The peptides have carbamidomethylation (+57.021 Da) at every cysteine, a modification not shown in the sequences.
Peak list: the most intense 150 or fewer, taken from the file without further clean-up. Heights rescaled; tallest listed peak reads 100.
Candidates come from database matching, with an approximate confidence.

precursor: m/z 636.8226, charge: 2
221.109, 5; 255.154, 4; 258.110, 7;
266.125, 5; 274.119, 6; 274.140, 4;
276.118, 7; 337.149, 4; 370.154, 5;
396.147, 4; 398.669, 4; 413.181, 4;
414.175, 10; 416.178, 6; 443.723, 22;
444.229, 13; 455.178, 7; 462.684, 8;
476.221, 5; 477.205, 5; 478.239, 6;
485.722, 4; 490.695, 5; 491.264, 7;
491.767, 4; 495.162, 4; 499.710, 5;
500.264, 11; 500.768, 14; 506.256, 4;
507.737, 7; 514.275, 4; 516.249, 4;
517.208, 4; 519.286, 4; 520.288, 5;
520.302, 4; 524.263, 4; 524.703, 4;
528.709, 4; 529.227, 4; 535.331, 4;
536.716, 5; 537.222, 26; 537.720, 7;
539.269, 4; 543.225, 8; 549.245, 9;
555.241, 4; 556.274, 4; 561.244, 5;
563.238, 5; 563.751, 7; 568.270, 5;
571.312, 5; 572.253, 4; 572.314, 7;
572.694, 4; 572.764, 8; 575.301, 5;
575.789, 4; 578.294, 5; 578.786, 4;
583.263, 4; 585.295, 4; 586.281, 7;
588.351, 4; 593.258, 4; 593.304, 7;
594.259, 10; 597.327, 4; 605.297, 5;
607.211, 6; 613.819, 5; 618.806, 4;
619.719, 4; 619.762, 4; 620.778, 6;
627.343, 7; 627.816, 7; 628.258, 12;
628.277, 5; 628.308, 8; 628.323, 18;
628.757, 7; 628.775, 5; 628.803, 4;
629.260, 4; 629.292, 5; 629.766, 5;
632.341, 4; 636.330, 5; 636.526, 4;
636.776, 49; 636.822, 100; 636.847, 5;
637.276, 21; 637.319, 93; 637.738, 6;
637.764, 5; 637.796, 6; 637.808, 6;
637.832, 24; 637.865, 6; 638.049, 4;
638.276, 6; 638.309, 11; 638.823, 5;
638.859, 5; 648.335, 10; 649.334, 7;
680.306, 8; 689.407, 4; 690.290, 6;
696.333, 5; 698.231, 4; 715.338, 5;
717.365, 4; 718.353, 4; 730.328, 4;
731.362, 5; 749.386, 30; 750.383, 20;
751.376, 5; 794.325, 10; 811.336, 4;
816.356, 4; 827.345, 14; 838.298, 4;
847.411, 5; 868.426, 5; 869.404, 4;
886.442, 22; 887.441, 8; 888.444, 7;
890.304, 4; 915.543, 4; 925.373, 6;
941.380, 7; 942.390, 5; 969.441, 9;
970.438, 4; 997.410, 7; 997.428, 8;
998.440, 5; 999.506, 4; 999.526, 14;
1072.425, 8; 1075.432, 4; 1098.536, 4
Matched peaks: y4 at 519.286; y5 at 648.335; y6 at 749.386; y7 at 886.442; y7²⁺ at 443.723; y8 at 999.526; y8²⁺ at 500.264; y9²⁺ at 593.304; b2 at 274.119; b4 at 524.263; b8²⁺ at 485.722; b9 at 1098.536; y6-H2O at 731.362; y7-H2O at 868.426; y7-NH3 at 869.404; y8-H2O²⁺ at 491.264; b4-H2O at 506.256; precursor-H2O²⁺ at 627.816; precursor-NH3²⁺ at 628.308; precursor²⁺ at 636.822; y7²⁺+i at 444.229; y8-H2O²⁺+i at 491.767; precursor²⁺+i at 637.319; y5+i at 649.334; y6+i at 750.383; y7+i at 887.441; y7+2i at 888.444
Candidate: SWLHTEESKR (confidence 99%)
Monoisotopic mass: 1271.6258 Da
Precursor error: +3.8 ppm
Matched intensity: 35%
Backbone bonds with an ion: 8 of 9
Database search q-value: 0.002

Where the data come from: The sample originates from Adineta vaga. Sample conditions: material: whole animal soluble protein extract. For digestion, trypsin was used. The mass spectrometer was timsTOF Pro.